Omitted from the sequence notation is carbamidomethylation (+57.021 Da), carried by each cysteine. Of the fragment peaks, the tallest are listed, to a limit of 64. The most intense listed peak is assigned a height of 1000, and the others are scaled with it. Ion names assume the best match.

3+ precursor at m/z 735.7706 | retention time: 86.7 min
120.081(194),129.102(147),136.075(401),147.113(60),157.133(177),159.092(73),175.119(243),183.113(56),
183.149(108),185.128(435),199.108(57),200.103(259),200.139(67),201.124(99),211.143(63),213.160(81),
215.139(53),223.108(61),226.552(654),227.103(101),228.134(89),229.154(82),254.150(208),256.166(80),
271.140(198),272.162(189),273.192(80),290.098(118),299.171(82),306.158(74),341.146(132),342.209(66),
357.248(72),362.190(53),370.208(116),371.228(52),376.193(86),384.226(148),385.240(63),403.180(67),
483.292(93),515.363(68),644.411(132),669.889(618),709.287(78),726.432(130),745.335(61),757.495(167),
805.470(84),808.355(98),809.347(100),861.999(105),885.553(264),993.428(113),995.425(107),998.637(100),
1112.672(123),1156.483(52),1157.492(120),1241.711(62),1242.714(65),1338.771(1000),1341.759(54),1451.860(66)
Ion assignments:
- y1, 175.119
- y4, 515.363
- y5, 644.411
- y6, 757.495
- y7, 885.553
- y8, 998.637
- y9, 1112.672
- y10, 1241.711
- y11, 1338.771
- y11 2+, 669.889
- y12, 1451.860
- y12 2+, 726.432
- y14 2+, 805.470
- y15 2+, 861.999
- b2, 185.128
- b3, 256.166
- b4, 384.226
- b5, 483.292
- y3-NH3 2+, 200.139
- a2, 157.133
- int. LS-H2O, 183.113
- int. LP-CO, 183.149
- int. PE-CO, 199.108
- int. AQ, 200.103
- int. LS, 201.124
- int. LP, 211.143
- int. VL, 213.160
- int. PE, 227.103
- int. QV, 228.134
- int. LSA-H2O, 254.150
- int. AAQ, 271.140
- int. LSA, 272.162
- int. AQV, 299.171
- int. PEN, 341.146
- int. AAQV, 370.208
- int. VLSA, 371.228
- y10 isotope, 1242.714
ID: IAAQVLSALPENLQIEVIKR
Confidence in the match: very high, 99%
Runners-up: none in contention
Elemental formula: C99H173N27O29; Explained intensity: 66%; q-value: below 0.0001; From protein: Flagellar motor switch protein FliG (Ferpe_1047, H9UCB1); Residues: 141-160; Measured neutral mass: 2204.290 Da; Residues whose order the peaks leave open: I1-A2, S7-A8, V17-K19
Further peaks fit a co-eluting peptide: SSDIINDMAVYGQQMNEMR, charge 3, m/z 734.66; its peaks: b3 290.098, y2 306.158, b4 403.180, b7 745.335, y8 993.428, y9 1156.483

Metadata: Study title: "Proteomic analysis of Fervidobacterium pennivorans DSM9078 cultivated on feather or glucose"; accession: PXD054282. Sample: Fervidobacterium pennivorans DSM 9078. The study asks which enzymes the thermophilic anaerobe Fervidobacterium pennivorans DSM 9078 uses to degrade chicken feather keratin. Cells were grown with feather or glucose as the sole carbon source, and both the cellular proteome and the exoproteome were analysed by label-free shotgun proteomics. Sample details: strain: DSM 9078; genome: CP003260. Enzyme used for proteolysis: trypsin. Acquired on Orbitrap Exploris 480.